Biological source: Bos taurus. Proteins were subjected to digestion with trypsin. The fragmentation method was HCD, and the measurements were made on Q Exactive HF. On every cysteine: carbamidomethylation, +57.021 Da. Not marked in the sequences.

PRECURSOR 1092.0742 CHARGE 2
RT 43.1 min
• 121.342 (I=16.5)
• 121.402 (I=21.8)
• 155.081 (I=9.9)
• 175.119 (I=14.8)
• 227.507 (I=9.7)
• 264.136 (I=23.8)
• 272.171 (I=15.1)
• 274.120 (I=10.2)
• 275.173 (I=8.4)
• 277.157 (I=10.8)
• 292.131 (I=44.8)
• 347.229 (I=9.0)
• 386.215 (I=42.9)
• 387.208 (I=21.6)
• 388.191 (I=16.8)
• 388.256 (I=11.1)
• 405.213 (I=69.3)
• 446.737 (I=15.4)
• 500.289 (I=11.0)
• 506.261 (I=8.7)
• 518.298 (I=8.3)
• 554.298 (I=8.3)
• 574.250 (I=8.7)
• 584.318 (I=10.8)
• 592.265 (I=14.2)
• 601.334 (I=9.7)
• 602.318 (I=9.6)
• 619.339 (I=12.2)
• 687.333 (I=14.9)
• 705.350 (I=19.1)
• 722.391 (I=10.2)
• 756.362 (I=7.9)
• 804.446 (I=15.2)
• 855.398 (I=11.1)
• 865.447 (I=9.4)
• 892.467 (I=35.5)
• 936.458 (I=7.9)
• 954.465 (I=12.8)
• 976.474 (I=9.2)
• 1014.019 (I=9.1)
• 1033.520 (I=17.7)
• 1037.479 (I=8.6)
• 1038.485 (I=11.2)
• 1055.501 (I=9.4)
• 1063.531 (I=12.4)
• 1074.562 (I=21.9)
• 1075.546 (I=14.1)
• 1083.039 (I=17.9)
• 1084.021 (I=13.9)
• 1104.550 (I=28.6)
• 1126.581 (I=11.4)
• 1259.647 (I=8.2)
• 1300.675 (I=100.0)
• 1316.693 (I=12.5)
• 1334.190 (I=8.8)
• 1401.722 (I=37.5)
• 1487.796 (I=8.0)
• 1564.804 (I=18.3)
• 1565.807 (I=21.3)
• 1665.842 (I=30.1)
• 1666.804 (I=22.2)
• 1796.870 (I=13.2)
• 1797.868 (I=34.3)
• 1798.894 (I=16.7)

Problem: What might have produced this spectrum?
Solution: QYLITYTPVAGGDTQEVTVK
How sure: 99%
Runners-up: none in contention

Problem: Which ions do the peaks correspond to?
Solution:
ion	m/z
a2	264.136
b2-H2O	274.120
YL internal	277.157
b2	292.131
y3	347.229
b3-H2O	387.208
b3-NH3	388.191
b3	405.213
b4-H2O	500.289
b4	518.298
b5-H2O	601.334
y12²⁺	602.318
b5	619.339
y7	804.446
b7-H2O	865.447
y10	1033.520
prec-H2O²⁺	1083.039
y11	1104.550
y13	1300.675
y14	1401.722
y15	1564.804
y15 iso1	1565.807
y16	1665.842